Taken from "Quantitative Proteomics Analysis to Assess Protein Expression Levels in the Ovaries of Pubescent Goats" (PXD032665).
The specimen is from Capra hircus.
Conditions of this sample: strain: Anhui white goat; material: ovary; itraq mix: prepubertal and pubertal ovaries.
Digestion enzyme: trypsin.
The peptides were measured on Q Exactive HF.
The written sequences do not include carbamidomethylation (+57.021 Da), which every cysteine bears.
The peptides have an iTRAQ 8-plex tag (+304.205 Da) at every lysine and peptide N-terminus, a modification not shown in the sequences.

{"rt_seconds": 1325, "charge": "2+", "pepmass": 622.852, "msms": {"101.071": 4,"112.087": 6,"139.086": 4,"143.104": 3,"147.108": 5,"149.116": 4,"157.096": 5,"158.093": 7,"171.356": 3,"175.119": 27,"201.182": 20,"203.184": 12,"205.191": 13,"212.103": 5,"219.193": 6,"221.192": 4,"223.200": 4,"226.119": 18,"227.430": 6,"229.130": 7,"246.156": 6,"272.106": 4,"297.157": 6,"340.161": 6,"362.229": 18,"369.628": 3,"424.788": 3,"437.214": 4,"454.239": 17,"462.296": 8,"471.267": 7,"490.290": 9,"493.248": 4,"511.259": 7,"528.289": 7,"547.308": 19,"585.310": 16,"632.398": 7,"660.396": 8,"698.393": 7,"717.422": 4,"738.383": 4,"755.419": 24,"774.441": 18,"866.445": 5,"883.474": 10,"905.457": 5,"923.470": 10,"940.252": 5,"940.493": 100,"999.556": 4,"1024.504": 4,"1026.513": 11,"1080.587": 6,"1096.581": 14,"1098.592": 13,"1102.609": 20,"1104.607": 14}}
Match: GQGLGGPQAR
Est. probability: 99%
Other candidates: n/a
Modifications: only the fixed ones | Formula: C45[13C]7H89N18[15N]O16 | Explained intensity: 44% | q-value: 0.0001 | Source protein: Ig-like domain-containing protein (A0A452F074) | Position in protein: 93-102 | Order not fixed by the main ion series: P7-Q8
Peak identities: {"175.119": "y1", "246.156": "y2", "471.267": "y4", "528.289": "y5", "585.310": "y6", "698.393": "y7", "755.419": "y8", "883.474": "y9", "362.229": "b1", "490.290": "b2", "547.308": "b3", "660.396": "b4", "717.422": "b5", "774.441": "b6", "999.556": "b8", "158.093": "y1-NH3", "229.130": "y2-NH3", "454.239": "y4-NH3", "511.259": "y5-NH3", "738.383": "y8-NH3", "866.445": "y9-NH3", "462.296": "a2", "212.103": "int GGP", "297.157": "int PQA", "340.161": "int GGPQ", "101.071": "imm(Q)", "112.087": "imm(R-NH3)"}